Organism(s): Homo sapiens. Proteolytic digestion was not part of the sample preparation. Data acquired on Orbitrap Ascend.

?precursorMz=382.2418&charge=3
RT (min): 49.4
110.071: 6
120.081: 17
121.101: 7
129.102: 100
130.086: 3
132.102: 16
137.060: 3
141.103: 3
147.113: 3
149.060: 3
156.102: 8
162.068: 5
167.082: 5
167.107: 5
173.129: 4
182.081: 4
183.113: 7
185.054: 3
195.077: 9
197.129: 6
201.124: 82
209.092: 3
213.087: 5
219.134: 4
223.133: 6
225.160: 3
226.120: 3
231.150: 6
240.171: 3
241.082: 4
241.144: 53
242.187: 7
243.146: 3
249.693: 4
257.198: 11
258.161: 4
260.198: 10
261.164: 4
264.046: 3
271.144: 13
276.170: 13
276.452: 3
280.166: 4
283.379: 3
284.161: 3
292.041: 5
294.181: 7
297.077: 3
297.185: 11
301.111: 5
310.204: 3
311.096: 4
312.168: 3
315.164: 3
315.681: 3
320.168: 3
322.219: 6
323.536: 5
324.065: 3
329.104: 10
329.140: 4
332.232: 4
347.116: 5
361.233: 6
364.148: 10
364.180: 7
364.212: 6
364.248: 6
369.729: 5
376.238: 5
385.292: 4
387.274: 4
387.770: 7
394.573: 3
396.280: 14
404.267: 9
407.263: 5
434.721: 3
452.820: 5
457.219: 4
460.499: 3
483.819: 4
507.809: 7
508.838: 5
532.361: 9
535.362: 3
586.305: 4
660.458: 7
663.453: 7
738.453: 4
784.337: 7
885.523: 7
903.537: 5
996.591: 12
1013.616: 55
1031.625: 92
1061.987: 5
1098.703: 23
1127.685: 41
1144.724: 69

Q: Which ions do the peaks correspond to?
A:
immonium F	120.081
y1	132.102
a2	213.087
b2	241.082
y2-H2O	242.187
y2	260.198
y5^2	332.232
b6^2	369.729
precursor-H2O^3	376.238
y6-NH3^2	387.770
y6^2	396.280
y3	407.263
y7^2	452.820
y4	535.362
y5	663.453
b6	738.453
b7	885.523
b8-NH3	996.591
b8	1013.616

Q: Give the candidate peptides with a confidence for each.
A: [-17.0265]-QEIKKKFKL
Chance of being right: 99%

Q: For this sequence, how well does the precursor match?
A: That is an error of +1.7 ppm, since the calculated m/z is 382.2411.

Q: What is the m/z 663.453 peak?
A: m/z 663.453 is y5: the last 5 residues (KKFKL), charge 1+.